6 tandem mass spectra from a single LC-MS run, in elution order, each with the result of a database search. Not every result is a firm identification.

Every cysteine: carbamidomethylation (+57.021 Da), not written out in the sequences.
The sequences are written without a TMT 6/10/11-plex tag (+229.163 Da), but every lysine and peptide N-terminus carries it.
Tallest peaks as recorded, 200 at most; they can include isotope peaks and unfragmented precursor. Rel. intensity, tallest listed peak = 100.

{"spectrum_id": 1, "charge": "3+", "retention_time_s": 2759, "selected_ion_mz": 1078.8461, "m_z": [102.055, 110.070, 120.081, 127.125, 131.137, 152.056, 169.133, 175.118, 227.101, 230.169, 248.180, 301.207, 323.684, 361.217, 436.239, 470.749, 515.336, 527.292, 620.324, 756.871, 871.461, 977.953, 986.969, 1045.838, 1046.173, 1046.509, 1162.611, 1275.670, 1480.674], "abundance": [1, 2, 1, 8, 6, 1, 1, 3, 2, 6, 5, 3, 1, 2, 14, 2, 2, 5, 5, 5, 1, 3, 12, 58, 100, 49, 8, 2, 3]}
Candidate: ATLSSTSGLDLMSESGEGEIS[+79.9663]PQREVSR at M+2
Conf.: fairly high, 90%
Could also be: nothing close
Calculated mass: 3231.5169 Da
Source protein: LIM domain only protein 7 (LMO7, Q8WWI1)
Residues: 1006-1033
Peaks accounted for:
| m/z | ion |
|---|---|
| 175.118 | y1 |
| 361.217 | y3 |
| 323.684 | y5++ |
| 436.239 | y7++ |
| 301.207 | b1 |
| 515.336 | b3 |
| 1162.611 | b10 |
| 470.749 | y8-H3PO4++ |
| 527.292 | y9-H3PO4++ |
| 620.324 | y11-H3PO4++ |
| 756.871 | y14-H3PO4++ |
| 986.969 | y18-H3PO4++ |
| 102.055 | imm(E) |
| 230.169 | intact tag |
| 127.125 | reporter |
| 131.137 | reporter |

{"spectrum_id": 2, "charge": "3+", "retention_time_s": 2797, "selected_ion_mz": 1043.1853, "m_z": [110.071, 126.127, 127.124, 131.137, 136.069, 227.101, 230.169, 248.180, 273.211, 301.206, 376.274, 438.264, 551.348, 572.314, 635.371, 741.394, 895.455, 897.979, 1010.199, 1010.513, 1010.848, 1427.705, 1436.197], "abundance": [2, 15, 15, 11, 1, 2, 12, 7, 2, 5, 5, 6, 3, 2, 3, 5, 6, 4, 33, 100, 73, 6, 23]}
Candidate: AHLS[+79.9663]ENELEALEKNDMEQMK at M+1
Conf.: medium, 75%
Could also be: AHLS[+79.9663]EN[+0.9840]ELEALEKNDMEQMK - very low, 15%
Deamidation and a 13C precursor both add about 1 Da.
Source protein: RNA-binding protein 10 (RBM10, P98175)
Residues: 794-813
Peaks accounted for for the first candidate:
| m/z | ion |
|---|---|
| 376.274 | y1 |
| 635.371 | y3 |
| 895.455 | y5 |
| 741.394 | y8++ |
| 897.979 | y11++ |
| 301.206 | b1 |
| 438.264 | b2 |
| 551.348 | b3 |
| 273.211 | a1 |
| 1010.199 | prec-H3PO4+++ |
| 110.071 | imm(H) |
| 230.169 | intact tag |
| 126.127 | reporter |
| 127.124 | reporter |
| 131.137 | reporter |

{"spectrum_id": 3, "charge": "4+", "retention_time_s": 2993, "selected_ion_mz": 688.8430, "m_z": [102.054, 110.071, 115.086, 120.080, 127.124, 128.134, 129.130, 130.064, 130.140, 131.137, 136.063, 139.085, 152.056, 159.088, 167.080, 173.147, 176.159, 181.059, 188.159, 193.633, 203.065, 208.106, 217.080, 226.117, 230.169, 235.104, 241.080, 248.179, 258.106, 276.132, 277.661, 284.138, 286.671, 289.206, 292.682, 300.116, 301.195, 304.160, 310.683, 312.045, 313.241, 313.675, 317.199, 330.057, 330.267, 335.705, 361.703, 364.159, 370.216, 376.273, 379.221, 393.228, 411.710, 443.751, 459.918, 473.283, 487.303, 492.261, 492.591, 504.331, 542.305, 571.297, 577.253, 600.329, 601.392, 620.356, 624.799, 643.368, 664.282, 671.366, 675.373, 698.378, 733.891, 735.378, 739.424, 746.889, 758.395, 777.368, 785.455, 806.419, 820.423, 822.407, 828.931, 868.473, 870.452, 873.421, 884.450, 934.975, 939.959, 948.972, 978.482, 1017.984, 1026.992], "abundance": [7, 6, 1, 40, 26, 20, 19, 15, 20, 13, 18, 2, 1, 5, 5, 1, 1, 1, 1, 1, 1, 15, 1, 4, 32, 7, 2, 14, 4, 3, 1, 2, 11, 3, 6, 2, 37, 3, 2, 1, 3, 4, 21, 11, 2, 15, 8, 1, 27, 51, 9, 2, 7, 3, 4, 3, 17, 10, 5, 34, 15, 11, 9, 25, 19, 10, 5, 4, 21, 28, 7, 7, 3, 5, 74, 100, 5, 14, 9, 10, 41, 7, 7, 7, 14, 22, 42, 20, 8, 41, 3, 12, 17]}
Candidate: SPWASDFKDFQESS[+79.9663]PQK at M+1
Conf.: fairly high, 95%
Could also be: nothing close
Calculated mass: 2750.3561 Da
Source protein: Microtubule-associated protein 1A (MAP1A, P78559)
Residues: 1749-1765
Peaks accounted for:
| m/z | ion |
|---|---|
| 376.273 | y1 |
| 504.331 | y2 |
| 301.195 | y3++ |
| 939.959 | y11++ |
| 317.199 | b1 |
| 600.329 | b3 |
| 671.366 | b4 |
| 758.395 | b5 |
| 873.421 | b6 |
| 746.889 | b9++ |
| 820.423 | b10++ |
| 884.450 | b11++ |
| 948.972 | b12++ |
| 487.303 | y2-NH3 |
| 292.682 | y3-NH3++ |
| 335.705 | y4-H3PO4++ |
| 379.221 | y5-H3PO4++ |
| 1026.992 | b14-H3PO4++ |
| 289.206 | a1 |
| 643.368 | a4 |
| 203.065 | int(SD) |
| 217.080 | int(ES) |
| 226.117 | int(PQ) |
| 258.106 | int(QE) |
| 276.132 | int(FQ) |
| 284.138 | int(PW) |
| 620.356 | int(DFK) |
| 735.378 | int(DFKD) |
| 102.054 | imm(E) |
| 120.080 | imm(F) |
| 159.088 | imm(W) |
| 230.169 | intact tag |
| 127.124 | reporter |
| 128.134 | reporter |
| 129.130 | reporter |
| 130.140 | reporter |
| 131.137 | reporter |

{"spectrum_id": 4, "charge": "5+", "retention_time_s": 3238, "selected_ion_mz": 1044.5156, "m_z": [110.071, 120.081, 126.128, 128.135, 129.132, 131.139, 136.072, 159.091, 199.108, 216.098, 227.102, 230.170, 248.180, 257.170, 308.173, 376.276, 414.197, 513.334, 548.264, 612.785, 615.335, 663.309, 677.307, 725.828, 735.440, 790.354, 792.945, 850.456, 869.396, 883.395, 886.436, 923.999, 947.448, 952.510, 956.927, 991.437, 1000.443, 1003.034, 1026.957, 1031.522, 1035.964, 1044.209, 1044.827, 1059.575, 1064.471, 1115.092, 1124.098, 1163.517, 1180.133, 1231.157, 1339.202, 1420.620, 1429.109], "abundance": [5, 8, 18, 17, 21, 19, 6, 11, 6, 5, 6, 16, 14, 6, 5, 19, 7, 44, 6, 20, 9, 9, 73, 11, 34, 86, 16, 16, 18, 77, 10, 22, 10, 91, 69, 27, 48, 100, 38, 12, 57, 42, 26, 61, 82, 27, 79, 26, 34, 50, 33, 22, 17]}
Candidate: RNDSYTEEEPEWFSAGPTSQSETIELTGFDDKILEEDHK at M+1
Conf.: fairly high, 95%
Could also be: nothing close
Calculated mass: 5216.5195 Da
Source protein: Eukaryotic translation initiation factor 4E transporter (EIF4ENIF1, Q9NRA8)
Residues: 210-248
Peaks accounted for:
| m/z | ion |
|---|---|
| 376.276 | y1 |
| 513.334 | y2 |
| 257.170 | y2++ |
| 886.436 | y5 |
| 735.440 | y8++ |
| 792.945 | y9++ |
| 850.456 | y10++ |
| 923.999 | y11++ |
| 952.510 | y12++ |
| 1003.034 | y13++ |
| 1059.575 | y14++ |
| 1124.098 | y15++ |
| 1231.157 | y17++ |
| 1339.202 | y19++ |
| 615.335 | b3 |
| 308.173 | b3++ |
| 548.264 | b7++ |
| 612.785 | b8++ |
| 677.307 | b9++ |
| 725.828 | b10++ |
| 790.354 | b11++ |
| 883.395 | b12++ |
| 956.927 | b13++ |
| 1000.443 | b14++ |
| 1035.964 | b15++ |
| 1064.471 | b16++ |
| 1163.517 | b18++ |
| 1115.092 | y15-H2O++ |
| 991.437 | b14-H2O++ |
| 1026.957 | b15-H2O++ |
| 1420.620 | b23-H2O++ |
| 199.108 | int(PT) |
| 216.098 | int(SQ) |
| 227.102 | int(EP) |
| 414.197 | int(PTSQ) |
| 110.071 | imm(H) |
| 120.081 | imm(F) |
| 159.091 | imm(W) |
| 230.170 | intact tag |
| 126.128 | reporter |
| 128.135 | reporter |
| 129.132 | reporter |
| 131.139 | reporter |

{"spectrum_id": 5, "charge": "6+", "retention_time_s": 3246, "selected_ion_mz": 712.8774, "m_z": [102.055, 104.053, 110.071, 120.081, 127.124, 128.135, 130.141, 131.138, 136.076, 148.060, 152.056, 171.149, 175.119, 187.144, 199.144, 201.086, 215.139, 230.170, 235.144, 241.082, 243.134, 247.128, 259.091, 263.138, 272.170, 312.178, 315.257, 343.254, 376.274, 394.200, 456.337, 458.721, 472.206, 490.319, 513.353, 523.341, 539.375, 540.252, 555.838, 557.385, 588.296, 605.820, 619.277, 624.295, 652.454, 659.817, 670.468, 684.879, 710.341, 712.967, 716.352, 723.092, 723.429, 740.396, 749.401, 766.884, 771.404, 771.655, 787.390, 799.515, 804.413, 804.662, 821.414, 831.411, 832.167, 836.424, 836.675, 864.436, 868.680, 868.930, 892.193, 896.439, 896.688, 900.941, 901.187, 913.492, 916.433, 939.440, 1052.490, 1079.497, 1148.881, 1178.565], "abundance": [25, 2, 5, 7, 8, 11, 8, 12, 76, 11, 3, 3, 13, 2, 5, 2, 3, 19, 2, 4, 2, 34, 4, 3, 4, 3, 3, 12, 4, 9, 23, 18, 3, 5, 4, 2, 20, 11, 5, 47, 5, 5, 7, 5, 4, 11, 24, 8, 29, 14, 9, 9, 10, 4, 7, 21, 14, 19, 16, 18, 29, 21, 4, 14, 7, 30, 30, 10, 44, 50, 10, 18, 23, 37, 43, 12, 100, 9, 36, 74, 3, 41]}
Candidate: LITLEEEMTKYKPESEELTAERITEFCHR at M+2
Conf.: high, 99%
Could also be: nothing close
Calculated mass: 4269.2270 Da
Source protein: Protein disulfide-isomerase (P4HB, P07237)
Residues: 317-345
Peaks accounted for:
| m/z | ion |
|---|---|
| 175.119 | y1 |
| 312.178 | y2 |
| 472.206 | y3 |
| 619.277 | y4 |
| 624.295 | y9++ |
| 659.817 | y10++ |
| 710.341 | y11++ |
| 766.884 | y12++ |
| 831.411 | y13++ |
| 939.440 | y15++ |
| 1052.490 | y17++ |
| 343.254 | b1 |
| 456.337 | b2 |
| 557.385 | b3 |
| 670.468 | b4 |
| 799.515 | b5 |
| 723.092 | b12+++ |
| 913.492 | b17+++ |
| 539.375 | b3-H2O |
| 652.454 | b4-H2O |
| 315.257 | a1 |
| 102.055 | imm(E) |
| 104.053 | imm(M) |
| 110.071 | imm(H) |
| 120.081 | imm(F) |
| 136.076 | imm(Y) |
| 230.170 | intact tag |
| 127.124 | reporter |
| 128.135 | reporter |
| 130.141 | reporter |
| 131.138 | reporter |
| 723.429 | b12+++ iso1 |

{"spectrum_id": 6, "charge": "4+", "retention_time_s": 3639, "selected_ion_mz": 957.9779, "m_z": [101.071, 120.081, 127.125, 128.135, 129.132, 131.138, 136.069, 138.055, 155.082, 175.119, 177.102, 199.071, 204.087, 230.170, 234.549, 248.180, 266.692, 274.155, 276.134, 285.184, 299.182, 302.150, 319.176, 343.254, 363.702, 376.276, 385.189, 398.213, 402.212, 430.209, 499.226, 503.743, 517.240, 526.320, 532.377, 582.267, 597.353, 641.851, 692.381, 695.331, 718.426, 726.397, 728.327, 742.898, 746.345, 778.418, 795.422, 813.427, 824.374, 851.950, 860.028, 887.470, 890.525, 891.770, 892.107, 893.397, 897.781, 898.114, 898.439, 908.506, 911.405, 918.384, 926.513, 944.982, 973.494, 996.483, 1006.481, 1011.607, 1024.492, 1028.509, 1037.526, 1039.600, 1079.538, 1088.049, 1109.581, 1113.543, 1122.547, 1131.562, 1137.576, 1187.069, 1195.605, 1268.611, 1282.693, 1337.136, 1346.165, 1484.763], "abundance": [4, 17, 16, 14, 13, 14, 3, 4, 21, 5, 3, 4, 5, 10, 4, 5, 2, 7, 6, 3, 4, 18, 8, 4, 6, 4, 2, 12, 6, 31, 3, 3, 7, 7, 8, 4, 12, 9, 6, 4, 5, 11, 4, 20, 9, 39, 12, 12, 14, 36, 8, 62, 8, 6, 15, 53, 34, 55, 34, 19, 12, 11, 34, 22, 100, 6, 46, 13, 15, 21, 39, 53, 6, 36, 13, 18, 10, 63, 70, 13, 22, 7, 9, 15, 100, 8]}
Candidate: LGGS[+79.9663]AESLIPGFQSTQGDAFATTSFSAGTAEKR at M+1
Conf.: high, 98%
Could also be: nothing close
Calculated mass: 3826.8821 Da
Source protein: AP2-associated protein kinase 1 (AAK1, Q2M2I8)
Residues: 728-760
Peaks accounted for:
| m/z | ion |
|---|---|
| 175.119 | y1 |
| 532.377 | y2 |
| 266.692 | y2++ |
| 890.525 | y6 |
| 1282.693 | y10 |
| 641.851 | y10++ |
| 692.381 | y11++ |
| 742.898 | y12++ |
| 778.418 | y13++ |
| 851.950 | y14++ |
| 887.470 | y15++ |
| 944.982 | y16++ |
| 973.494 | y17++ |
| 1037.526 | y18++ |
| 1088.049 | y19++ |
| 1131.562 | y20++ |
| 1346.165 | y24++ |
| 897.781 | y24+++ |
| 343.254 | b1 |
| 695.331 | b5 |
| 824.374 | b6 |
| 911.405 | b7 |
| 1024.492 | b8 |
| 1137.576 | b9 |
| 1028.509 | y18-H2O++ |
| 1079.538 | y19-NH3++ |
| 1187.069 | y21-NH3++ |
| 526.320 | b4-H3PO4 |
| 597.353 | b5-H3PO4 |
| 726.397 | b6-H3PO4 |
| 813.427 | b7-H3PO4 |
| 893.397 | b7-H2O |
| 926.513 | b8-H3PO4 |
| 1006.481 | b8-H2O |
| 1039.600 | b9-H3PO4 |
| 1109.581 | a9 |
| 155.082 | int(PG) |
| 276.134 | int(FQ) |
| 302.150 | int(PGF) |
| 430.209 | int(PGFQ) |
| 517.240 | int(PGFQS) |
| 101.071 | imm(Q) |
| 120.081 | imm(F) |
| 230.170 | intact tag |
| 127.125 | reporter |
| 128.135 | reporter |
| 129.132 | reporter |
| 131.138 | reporter |
| 898.114 | y24+++ iso1 |

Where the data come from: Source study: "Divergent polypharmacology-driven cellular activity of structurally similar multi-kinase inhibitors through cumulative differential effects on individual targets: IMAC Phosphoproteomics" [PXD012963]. Organism(s): Homo sapiens. Conditions of this sample: strain: NCI-H1155; material: cells; health: lung cancer cell line; dose: 1 µM; time: 3 h; extract: IMAC phosphopeptide enrichment; tmt channels: DMSO vehicle, foretinib, cabozantinib (duplicates each). Enzymatic digestion was performed using trypsin. Note that the instrument was Q Exactive.